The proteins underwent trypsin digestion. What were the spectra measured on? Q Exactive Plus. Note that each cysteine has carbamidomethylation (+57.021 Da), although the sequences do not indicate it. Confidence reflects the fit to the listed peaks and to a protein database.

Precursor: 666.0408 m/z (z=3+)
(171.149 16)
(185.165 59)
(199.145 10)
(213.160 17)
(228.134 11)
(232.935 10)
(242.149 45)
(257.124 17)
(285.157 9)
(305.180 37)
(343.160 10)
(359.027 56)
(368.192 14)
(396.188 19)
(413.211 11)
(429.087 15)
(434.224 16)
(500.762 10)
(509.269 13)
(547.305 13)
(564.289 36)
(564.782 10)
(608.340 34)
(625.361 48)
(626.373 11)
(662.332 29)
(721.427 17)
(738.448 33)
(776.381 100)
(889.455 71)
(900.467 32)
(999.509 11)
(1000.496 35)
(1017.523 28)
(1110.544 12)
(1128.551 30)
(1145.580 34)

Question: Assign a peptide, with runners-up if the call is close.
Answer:
  VLQGNILLQQLNDLESAK (prob. 99%)

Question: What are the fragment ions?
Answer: a_2 185.17 | b_2 213.16 | int NI 228.13 | int LQ 242.15 | int QQ 257.12 | int GNI 285.16 | y_3 305.18 | int LND 343.16 | int LQGN 413.21 | y_4 434.22 | y_9++ 509.27 | y_5 547.31 | y_10-H2O++ 564.29 | y_10-NH3++ 564.78 | b_6-NH3 608.34 | b_6 625.36 | y_6 662.33 | b_7-NH3 721.43 | b_7 738.45 | y_7 776.38 | y_8 889.46 | y_9-H2O 999.51 | y_9-NH3 1000.50 | y_9 1017.52 | y_10-NH3 1128.55 | y_10 1145.58